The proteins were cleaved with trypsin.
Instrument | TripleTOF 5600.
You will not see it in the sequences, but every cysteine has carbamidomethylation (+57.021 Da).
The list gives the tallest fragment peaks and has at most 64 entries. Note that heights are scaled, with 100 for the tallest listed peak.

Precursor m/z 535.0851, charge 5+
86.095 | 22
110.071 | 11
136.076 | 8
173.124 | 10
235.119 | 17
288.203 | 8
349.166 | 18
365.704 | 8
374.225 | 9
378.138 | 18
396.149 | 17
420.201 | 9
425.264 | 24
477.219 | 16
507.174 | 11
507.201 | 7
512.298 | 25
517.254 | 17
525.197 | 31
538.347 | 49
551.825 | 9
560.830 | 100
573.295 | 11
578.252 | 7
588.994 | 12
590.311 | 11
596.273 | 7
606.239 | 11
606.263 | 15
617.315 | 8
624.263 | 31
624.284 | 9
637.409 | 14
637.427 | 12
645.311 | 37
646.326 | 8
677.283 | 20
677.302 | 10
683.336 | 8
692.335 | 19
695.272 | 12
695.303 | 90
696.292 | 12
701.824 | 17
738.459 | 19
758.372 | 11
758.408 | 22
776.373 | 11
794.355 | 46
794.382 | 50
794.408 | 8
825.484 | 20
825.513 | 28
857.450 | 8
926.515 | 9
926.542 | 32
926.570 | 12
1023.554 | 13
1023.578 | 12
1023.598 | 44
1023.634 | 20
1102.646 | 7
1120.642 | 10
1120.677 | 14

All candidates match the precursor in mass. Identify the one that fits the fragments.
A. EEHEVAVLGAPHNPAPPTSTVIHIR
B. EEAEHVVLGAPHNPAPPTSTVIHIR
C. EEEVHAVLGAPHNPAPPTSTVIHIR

Option A: EEHEVAVLGAPHNPAPPTSTVIHIR. Ion matches (b and y): 21 for A, 18 for B and 19 for C.

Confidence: 99%
Assignments: imm L/I 86.10, imm H 110.07, int. PH 235.12, y2 288.20, y10 3+ 374.23, b3-H2O 378.14, b3 396.15, int. APHN 420.20, y3 425.26, b4-H2O 507.17, y9 2+ 512.30, int. PHNPA 517.25, b4 525.20, y4 538.35, y10-H2O 2+ 551.83, y10 2+ 560.83, y17 3+ 588.99, b5-H2O 606.26, b5 624.26, y5 637.41, b19 3+ 645.31, b6-H2O 677.28, b13-H2O 2+ 683.34, b13 2+ 692.34, b6 695.30, y6 738.46, b15 2+ 776.37, b7 794.36, y7 825.48, y8 926.54, y9 1023.60, y10-H2O 1102.65, y10 1120.64